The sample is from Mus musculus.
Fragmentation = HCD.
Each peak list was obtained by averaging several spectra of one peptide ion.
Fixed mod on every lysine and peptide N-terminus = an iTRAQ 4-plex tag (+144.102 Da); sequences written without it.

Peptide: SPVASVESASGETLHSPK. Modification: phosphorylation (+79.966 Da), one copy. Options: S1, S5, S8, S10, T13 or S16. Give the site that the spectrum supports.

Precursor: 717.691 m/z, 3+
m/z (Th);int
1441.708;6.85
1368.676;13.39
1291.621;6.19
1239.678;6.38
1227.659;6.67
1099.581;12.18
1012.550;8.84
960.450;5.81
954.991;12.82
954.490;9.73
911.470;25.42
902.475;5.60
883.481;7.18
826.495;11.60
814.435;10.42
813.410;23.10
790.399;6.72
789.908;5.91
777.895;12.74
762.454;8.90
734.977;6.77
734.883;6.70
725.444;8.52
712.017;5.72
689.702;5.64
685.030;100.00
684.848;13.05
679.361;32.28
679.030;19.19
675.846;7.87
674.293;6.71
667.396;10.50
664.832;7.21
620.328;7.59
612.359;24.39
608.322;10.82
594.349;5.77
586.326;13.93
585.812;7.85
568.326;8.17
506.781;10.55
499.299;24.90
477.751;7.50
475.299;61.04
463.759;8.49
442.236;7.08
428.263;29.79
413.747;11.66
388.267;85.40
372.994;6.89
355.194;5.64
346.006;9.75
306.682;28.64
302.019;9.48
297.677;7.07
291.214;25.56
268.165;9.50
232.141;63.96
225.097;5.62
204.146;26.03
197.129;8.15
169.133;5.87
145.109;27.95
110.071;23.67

S8 carries the modification: SPVASVES[Phospho]ASGETLHSPK. The ions y10^2+ at 585.812 and y9 at 1099.581 fit S8 and not S10. Checked against b5 at 586.326 and b7 at 814.435: S8 fits, no fit for S5. On the basis of y6^2+ at 413.747, y6 at 826.495 and y9 at 1099.581, the site that fits is S8, not T13.

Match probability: 99%
Labelled peaks:
110.071 imm H
145.109 cleaved tag
169.133 PV-28 internal
197.129 PV internal
204.146 a1
225.097 HS internal
232.141 b1
268.165 PVA internal
291.214 y1
297.677 y4-18^2+
306.682 y4^2+
355.194 PVAS internal
388.267 y2
413.747 y6^2+
428.263 b3
475.299 y3
499.299 b4
506.781 y8^2+
568.326 b5-18
585.812 y10^2+
586.326 b5
594.349 y4-18
612.359 y4
620.328 y11-98^2+
667.396 b6-18
684.848 y12-98^2+
685.030 precursor-98^3+
712.017 precursor-17^3+
725.444 y5
777.895 y14-98^2+
789.908 b15-98^2+
790.399 b15-98^2+ isotope
813.410 y15-98^2+
814.435 b7
826.495 y6
911.470 y17-98^2+
954.490 b9-98
960.450 y17^2+
1012.550 y8
1099.581 y9
1368.676 y12-98
1441.708 b14-98